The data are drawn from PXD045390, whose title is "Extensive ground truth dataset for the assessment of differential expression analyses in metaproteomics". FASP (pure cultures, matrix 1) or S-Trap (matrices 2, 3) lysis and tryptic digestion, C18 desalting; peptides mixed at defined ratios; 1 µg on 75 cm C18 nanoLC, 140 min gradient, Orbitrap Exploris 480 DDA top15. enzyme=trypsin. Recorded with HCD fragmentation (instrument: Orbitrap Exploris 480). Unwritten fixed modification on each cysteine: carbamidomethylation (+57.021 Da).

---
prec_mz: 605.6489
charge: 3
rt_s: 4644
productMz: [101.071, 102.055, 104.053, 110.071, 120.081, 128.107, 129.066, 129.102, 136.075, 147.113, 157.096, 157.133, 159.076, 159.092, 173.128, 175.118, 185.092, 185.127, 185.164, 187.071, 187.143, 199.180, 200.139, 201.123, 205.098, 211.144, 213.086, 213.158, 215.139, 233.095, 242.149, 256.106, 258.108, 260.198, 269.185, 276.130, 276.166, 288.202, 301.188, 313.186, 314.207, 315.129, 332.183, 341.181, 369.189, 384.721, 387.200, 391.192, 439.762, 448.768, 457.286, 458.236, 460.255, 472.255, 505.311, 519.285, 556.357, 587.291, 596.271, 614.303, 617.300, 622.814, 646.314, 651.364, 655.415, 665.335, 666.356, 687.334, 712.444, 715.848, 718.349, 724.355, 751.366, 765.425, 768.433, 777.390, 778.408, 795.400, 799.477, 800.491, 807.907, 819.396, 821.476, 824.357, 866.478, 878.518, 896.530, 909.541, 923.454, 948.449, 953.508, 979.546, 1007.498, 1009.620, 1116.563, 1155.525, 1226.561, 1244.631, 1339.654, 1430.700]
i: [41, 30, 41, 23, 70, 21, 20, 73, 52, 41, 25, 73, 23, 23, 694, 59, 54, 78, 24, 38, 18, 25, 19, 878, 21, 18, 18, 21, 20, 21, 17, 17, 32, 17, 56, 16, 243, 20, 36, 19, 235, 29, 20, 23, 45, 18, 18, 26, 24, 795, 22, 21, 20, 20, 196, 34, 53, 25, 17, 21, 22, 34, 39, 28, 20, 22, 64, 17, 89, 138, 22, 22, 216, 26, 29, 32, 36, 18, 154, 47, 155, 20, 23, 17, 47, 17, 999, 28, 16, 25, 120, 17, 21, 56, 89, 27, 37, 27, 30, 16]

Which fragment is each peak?
| m/z | ion |
|---|---|
| 175.118 | y1+ +R |
| 276.166 | y2+ +T |
| 391.192 | y3+ +D |
| 519.285 | y4+ +K |
| 666.356 | y5+ +F |
| 765.425 | y6+ +V |
| 866.478 | y7+ +T |
| 953.508 | y8+ +S |
| 1116.563 | y9+ +Y |
| 1244.631 | y10+ +Q |
| 622.814 | y10++ |
| 687.334 | y11++ +E |
| 1430.700 | y12+ +G |
| 715.848 | y12++ |
| 751.366 | y13++ +A |
| 807.907 | y14++ +I |
| 201.123 | b2+ +SI |
| 314.207 | b3+ +I |
| 614.303 | y10-NH3++ |
| 173.128 | a2+ |
| 129.066 | internal AG |
| 157.133 | internal IA-CO |
| 159.076 | internal GE-CO |
| 185.127 | internal IA |
| 187.071 | internal GE |
| 242.149 | internal IAG |
| 258.108 | internal EQ |
| 315.129 | internal GEQ |
| 101.071 | imm. Q |
| 102.055 | imm. E |
| 120.081 | imm. F |
| 136.075 | imm. Y |

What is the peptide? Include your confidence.
SIIAGEQYSTVFKDTR
Confidence: 99%

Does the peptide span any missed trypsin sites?
1 (after K13).

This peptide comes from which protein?
Solute-binding component of ABC transporter (RL3617, Q1MD71, Rhizobium johnstonii), residues 274 to 289.

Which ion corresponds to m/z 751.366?
m/z 751.366 is assigned as y13++, that is, the last 13 residues (AGEQYSTVFKDTR), charge 2+.

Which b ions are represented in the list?
b2 and b3.